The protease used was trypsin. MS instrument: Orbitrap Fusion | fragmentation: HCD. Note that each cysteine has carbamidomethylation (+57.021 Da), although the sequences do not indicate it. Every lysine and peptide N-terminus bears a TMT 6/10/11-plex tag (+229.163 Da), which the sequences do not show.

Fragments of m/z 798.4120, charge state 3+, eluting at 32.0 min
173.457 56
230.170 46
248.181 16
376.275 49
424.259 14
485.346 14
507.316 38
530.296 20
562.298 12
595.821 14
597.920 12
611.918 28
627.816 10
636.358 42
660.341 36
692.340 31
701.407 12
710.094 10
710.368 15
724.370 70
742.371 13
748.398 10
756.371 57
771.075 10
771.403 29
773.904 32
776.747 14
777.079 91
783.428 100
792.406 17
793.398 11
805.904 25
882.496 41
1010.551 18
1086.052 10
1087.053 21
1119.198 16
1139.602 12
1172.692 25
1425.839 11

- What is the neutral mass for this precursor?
  A neutral mass of 2392.214 Da follows from (m/z − 1.00728) × 3.

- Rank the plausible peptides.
  * KMEM[Oxidation]EMEQVFEMK 95%

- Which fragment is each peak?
  230.170 = whole tag, 376.275 = y1, 424.259 = b3^2, 507.316 = y2, 562.298 = b5^2, 627.816 = b6^2, 636.358 = y3, 692.340 = b7^2, 756.371 = b8^2, 777.079 = precursor-CH4SO^3, 783.428 = y4, 792.406 = precursor-H2O^3, 805.904 = b9^2, 882.496 = y5, 1010.551 = y6, 1139.602 = y7

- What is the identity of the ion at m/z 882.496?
  m/z 882.496 is assigned as y5, that is, the last 5 residues (VFEMK), charge 1+.

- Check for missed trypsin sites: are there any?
  1 skipped, after K1.

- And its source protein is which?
  Septin-7 (SEPTIN7, Q16181), residues 352 to 364.

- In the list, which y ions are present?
  y1, y2, y3, y4, y5, y6 and y7.